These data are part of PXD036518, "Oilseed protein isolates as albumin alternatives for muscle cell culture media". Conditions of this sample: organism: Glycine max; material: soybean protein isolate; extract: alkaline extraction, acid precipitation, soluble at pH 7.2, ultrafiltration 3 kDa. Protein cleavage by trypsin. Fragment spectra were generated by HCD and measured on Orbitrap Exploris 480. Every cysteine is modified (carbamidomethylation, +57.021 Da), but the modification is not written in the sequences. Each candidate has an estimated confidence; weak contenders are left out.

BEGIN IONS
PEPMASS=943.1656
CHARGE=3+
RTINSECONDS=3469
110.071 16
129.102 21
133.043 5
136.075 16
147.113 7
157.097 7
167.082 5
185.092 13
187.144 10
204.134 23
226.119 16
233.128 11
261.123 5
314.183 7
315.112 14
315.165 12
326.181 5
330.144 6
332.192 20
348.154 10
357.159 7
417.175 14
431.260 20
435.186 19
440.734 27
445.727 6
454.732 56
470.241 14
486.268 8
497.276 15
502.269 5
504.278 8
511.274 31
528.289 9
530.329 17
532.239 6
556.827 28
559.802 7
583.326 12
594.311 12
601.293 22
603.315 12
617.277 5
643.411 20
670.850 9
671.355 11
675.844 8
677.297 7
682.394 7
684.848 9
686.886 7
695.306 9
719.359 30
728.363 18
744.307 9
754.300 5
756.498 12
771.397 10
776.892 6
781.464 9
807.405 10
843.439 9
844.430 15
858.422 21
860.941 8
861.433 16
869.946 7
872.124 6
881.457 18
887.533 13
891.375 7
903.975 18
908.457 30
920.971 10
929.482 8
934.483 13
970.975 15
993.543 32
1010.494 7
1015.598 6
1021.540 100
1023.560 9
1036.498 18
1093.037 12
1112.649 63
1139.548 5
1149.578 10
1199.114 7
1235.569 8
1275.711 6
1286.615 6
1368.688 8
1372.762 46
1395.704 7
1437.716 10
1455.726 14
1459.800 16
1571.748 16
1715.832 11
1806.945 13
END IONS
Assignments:
  110.071 immonium H
  129.102 y1-H2O
  136.075 immonium Y
  147.113 y1
  157.097 PS-CO internal
  167.082 PS-H2O internal
  185.092 PS internal
  187.144 a2
  204.134 y2
  226.119 PQ internal
  233.128 PY-CO internal
  261.123 PY internal
  314.183 y3-H2O
  315.165 y3-NH3
  330.144 PSY-H2O internal
  332.192 y3
  348.154 PSY internal
  357.159 PQM internal
  431.260 y4
  435.186 PSYS internal
  445.727 b8-H2O^2
  454.732 b8^2
  470.241 PQMI internal
  486.268 b4
  502.269 b9-H2O^2
  511.274 b9^2
  530.329 y5
  532.239 PSYSP internal
  556.827 y10^2
  559.802 b10^2
  583.326 PQMII internal
  594.311 b11-H2O^2
  601.293 b5
  603.315 b11^2
  617.277 PYPQM internal
  643.411 y6
  675.844 b12-H2O^2
  682.394 PQMIIV internal
  684.848 b12^2
  686.886 y12^2
  695.306 PSYSPY internal
  719.359 b13-H2O^2
  728.363 b13^2
  756.498 y7
  771.397 b7
  776.892 b14^2
  858.422 b15^2
  887.533 y8
  903.975 y16^2
  908.457 b8
  970.975 b17^2
  993.543 a9
  1015.598 y9
  1021.540 b9
  1036.498 b18^2
  1093.037 b19^2
  1112.649 y10
  1149.578 b20^2
  1199.114 b21^2
  1275.711 y11
  1368.688 b12
  1372.762 y12
  1437.716 b13-H2O
  1455.726 b13
  1459.800 y13
  1715.832 b15
  1806.945 y16
Match: TLN(+0.98)RN(+0.98)GLHLPSYSPYPQMIIVVQGK (good)
Error: +0.4 ppm
Matched intensity: 77%
Bonds covered: 20 of 24
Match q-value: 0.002
Protein's organism: Glycine max